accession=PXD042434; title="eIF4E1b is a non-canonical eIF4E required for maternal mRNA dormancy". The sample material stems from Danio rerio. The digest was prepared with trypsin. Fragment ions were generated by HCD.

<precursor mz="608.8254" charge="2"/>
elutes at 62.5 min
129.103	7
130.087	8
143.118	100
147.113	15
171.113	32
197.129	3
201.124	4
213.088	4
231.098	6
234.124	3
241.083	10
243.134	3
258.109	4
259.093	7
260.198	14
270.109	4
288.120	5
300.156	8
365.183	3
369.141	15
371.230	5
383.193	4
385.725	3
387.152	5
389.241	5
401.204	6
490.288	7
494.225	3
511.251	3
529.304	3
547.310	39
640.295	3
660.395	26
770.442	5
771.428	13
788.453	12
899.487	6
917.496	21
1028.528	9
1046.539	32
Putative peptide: GIEEQLGTEIK [very strong]
Modifications: none
Chemical formula: C52H89N13O20
Calculated mass: 1215.6347 Da
Backbone bonds with an ion: 9 of 10
Precursor neutral mass: 1215.636 Da
Stretches of unproven order: G1-I2
Fragment matches:
y1-H2O: 129.103
y1-NH3: 130.087
a2: 143.118
y1: 147.113
b2: 171.113
TE-H2O internal: 213.088
TE internal: 231.098
EE-H2O internal: 241.083
IE internal: 243.134
EQ internal: 258.109
EE internal: 259.093
y2: 260.198
GTE-H2O internal: 270.109
GTE internal: 288.120
b3: 300.156
EEQ-H2O internal: 369.141
y3-H2O: 371.230
y7-H2O++: 385.725
EEQ internal: 387.152
y3: 389.241
LGTE internal: 401.204
y4: 490.288
y5-H2O: 529.304
y5: 547.310
y6: 660.395
y7-H2O: 770.442
y7-NH3: 771.428
y7: 788.453
y8-H2O: 899.487
y8: 917.496
y9-H2O: 1028.528
y9: 1046.539